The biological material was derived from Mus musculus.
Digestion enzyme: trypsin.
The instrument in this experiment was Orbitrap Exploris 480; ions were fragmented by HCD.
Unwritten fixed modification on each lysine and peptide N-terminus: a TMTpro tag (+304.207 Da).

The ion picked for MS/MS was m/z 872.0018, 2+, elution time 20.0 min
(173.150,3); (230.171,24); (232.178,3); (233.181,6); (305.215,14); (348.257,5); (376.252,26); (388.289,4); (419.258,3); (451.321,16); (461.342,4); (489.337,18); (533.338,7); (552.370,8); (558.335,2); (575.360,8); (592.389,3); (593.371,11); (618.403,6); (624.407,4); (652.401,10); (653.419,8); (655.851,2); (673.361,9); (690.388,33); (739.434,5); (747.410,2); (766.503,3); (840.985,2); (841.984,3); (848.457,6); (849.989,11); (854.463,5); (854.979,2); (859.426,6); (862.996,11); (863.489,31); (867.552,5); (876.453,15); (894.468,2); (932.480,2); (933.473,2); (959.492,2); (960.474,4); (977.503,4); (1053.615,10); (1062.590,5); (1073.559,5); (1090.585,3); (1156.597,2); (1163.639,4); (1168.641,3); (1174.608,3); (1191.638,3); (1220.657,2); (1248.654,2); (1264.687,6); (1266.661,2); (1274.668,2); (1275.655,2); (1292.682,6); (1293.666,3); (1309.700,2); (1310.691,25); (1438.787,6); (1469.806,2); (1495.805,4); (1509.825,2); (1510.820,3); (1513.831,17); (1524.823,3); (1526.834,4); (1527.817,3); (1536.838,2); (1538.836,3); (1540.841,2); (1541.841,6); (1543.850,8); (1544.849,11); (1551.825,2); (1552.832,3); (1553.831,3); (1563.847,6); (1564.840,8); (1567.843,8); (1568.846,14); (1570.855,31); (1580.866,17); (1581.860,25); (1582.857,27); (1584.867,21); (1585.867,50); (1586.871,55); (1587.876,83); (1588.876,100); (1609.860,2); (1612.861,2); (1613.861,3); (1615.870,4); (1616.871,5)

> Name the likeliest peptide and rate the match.
NRDGETLTTK, probability 99%

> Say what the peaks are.
690.388 [b(3)]; 863.489 [prec-NH3(2+)]; 451.321 [y(1)]; 876.453 [b(5)]; 305.215 [intact tag]; 862.996 [prec-H2O(2+)]; 1053.615 [y(7)]; 673.361 [b(3)-NH3]; 552.370 [y(2)]; 653.419 [y(3)]; 575.360 [b(2)]; 1264.687 [a(9)]; 1292.682 [b(9)]; 859.426 [b(5)-NH3]; 848.457 [a(5)]; 1073.559 [b(7)-NH3]; 1062.590 [a(7)]; 867.552 [y(5)]; 960.474 [b(6)-NH3]; 1163.639 [a(8)]; 977.503 [b(6)]; 419.258 [b(1)]; 1090.585 [b(7)]; 766.503 [y(4)]; 1174.608 [b(8)-NH3]; 1168.641 [y(8)]; 1191.638 [b(8)]; 1274.668 [b(9)-H2O]; 558.335 [b(2)-NH3]; 747.410 [b(4)]; 1275.655 [b(9)-NH3]; 959.492 [b(6)-H2O]

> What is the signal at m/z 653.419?
mz=653.419; ion=y(3); description=the last 3 residues (TTK), charge 1+

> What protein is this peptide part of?
Adrenodoxin, mitochondrial (Fdx1, P46656), residues 77 to 86.

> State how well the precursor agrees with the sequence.
Theoretical m/z = 871.9983, thus error = +4.1 ppm.

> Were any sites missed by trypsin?
Cleavage did not occur after R2; the total is 1.